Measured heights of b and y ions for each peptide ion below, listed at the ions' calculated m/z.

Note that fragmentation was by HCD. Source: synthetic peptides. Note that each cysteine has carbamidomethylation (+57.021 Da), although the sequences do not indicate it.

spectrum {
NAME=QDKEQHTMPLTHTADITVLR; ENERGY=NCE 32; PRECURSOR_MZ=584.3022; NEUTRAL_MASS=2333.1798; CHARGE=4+
175.119=28 y(1)+
244.093=7 b(2)+
288.203=9 y(2)+
301.205=1 y(5)++
383.678=9 b(6)++
387.271=15 y(3)+
434.201=8 b(7)++
444.761=2 y(8)++
446.258=3 y(12)+++
488.319=57 y(4)+
499.722=2 b(8)++
501.230=9 b(4)+
513.291=27 y(9)++
540.260=2 b(14)+++
548.248=3 b(9)++
563.814=21 y(10)++
569.307=13 y(15)+++
601.403=61 y(5)+
620.356=3 y(11)++
629.289=4 b(5)+
655.314=3 b(11)++
668.883=100 y(12)++
716.430=86 y(6)+
734.403=24 y(13)++
736.048=3 y(19)+++
784.927=13 y(14)++
787.467=87 y(7)+
867.396=6 b(7)+
888.515=76 y(8)+
1025.574=14 y(9)+
1126.621=10 y(10)+
1239.706=2 y(11)+
}

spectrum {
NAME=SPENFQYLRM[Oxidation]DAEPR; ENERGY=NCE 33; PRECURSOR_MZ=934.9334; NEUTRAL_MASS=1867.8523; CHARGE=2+
175.119=11 y(1)+
185.092=3 b(2)+
272.172=100 y(2)+
428.178=3 b(4)+
472.251=47 y(4)+
575.246=3 b(5)+
587.278=3 y(5)+
1397.615=5 b(11)+
1597.695=8 b(13)+
}

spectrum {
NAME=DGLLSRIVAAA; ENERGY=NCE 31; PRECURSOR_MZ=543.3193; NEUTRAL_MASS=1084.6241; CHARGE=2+
161.092=71 y(2)+
173.056=11 b(2)+
232.129=21 y(3)+
286.140=75 b(3)+
321.682=14 b(6)++
331.198=3 y(4)+
378.224=12 b(7)++
399.224=7 b(4)+
400.753=2 y(8)++
427.758=15 b(8)++
463.277=16 b(9)++
498.795=2 b(10)++
600.383=10 y(6)+
642.357=25 b(6)+
687.415=81 y(7)+
755.441=45 b(7)+
800.499=100 y(8)+
854.509=71 b(8)+
913.583=5 y(9)+
925.547=100 b(9)+
996.584=19 b(10)+
}

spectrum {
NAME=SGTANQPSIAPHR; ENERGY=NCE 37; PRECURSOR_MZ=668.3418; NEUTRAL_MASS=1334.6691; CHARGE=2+
175.119=12 y(1)+
246.108=10 b(3)+
312.178=2 y(2)+
317.146=3 b(4)+
389.222=2 y(7)++
409.231=21 y(3)+
431.188=5 b(5)+
480.268=16 y(4)+
559.247=4 b(6)+
593.352=4 y(5)+
680.384=8 y(6)+
777.437=100 y(7)+
905.495=11 y(8)+
1019.538=13 y(9)+
1090.575=3 y(10)+
}